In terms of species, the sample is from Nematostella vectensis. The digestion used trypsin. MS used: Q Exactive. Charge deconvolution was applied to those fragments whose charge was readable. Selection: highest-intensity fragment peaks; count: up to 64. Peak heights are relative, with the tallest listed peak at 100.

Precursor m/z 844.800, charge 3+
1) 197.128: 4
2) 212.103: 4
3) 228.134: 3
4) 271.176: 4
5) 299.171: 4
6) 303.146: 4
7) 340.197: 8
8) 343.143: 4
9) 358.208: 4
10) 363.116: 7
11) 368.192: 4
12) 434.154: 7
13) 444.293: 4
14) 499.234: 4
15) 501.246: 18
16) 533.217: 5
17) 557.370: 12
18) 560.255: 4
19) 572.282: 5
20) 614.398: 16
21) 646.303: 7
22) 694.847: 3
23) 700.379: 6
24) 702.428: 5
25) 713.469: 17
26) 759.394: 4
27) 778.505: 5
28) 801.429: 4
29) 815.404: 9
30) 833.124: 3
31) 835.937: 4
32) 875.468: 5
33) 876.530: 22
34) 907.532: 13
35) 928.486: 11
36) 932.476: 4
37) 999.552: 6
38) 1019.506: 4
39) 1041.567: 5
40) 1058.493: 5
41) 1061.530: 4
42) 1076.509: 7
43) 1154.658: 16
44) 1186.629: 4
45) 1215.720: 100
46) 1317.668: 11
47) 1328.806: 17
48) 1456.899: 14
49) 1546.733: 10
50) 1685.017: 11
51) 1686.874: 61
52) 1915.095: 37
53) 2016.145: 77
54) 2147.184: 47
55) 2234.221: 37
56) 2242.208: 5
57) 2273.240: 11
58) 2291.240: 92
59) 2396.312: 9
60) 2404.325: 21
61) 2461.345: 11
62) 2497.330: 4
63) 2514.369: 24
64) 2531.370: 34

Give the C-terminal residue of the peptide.
That is arginine (R).

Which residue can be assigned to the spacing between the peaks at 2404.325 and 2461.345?
Taking the difference yields 57.020, in agreement with glycine (G), residue mass 57.021.

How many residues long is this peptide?
Length: 24 residues.

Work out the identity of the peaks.
212.10 -> PN internal | 228.13 -> GLG internal | 271.18 -> a4 | 299.17 -> b4 | 340.20 -> PNK internal | 368.19 -> b5-H2O | 444.29 -> y4 | 499.23 -> b6-H2O | 614.40 -> y6 | 713.47 -> y7 | 876.53 -> y8 | 907.53 -> y16++ | 1215.72 -> y11 | 1317.67 -> b13 | 1328.81 -> y12 | 1456.90 -> y13 | 1685.02 -> y15 | 1915.10 -> y17 | 2016.15 -> y18 | 2147.18 -> y19 | 2234.22 -> y20 | 2273.24 -> y21-H2O | 2291.24 -> y21 | 2404.33 -> y22 | 2461.35 -> y23

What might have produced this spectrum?
1) AGLGSMTTEEVKIPNKYVGLVIGR - 0.99

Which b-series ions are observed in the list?
b4 and b13.

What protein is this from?
K Homology domain-containing protein (NEMVEDRAFT_v1g244532, A7SDL7), residues 151 to 174.

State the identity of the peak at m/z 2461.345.
m/z 2461.345 is due to y23, that is, the last 23 residues (GLGSMTTEEVKIPNKYVGLVIGR), charge 1+.